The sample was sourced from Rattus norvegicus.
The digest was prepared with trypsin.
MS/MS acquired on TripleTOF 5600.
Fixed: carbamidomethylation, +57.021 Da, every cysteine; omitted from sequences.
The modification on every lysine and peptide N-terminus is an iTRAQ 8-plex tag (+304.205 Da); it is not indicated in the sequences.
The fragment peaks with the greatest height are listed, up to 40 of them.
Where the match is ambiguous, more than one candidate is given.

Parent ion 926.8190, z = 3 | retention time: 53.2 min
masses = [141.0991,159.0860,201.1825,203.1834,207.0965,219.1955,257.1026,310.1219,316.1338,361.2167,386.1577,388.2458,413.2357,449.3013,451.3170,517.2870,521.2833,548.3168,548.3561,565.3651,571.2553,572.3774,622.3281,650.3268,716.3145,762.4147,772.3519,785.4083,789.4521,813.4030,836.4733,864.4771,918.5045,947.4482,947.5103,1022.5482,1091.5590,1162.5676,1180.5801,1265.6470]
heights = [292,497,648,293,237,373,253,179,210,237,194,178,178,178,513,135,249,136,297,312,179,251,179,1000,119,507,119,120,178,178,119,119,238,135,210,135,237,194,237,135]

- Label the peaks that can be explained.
  451.3170 y1 +K
565.3651 y2 +N
789.4521 y4 +SH
918.5045 y5 +E
521.2833 b2 +SE
650.3268 b3 +E
864.4771 b5 +IT
1022.5482 b7 +TG
1180.5801 b9 +SA
947.5103 b6-H2O
1091.5590 b8-H2O
1162.5676 b9-H2O
622.3281 a3

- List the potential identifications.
  SEEITTGSAWFSFLESHNK [99%]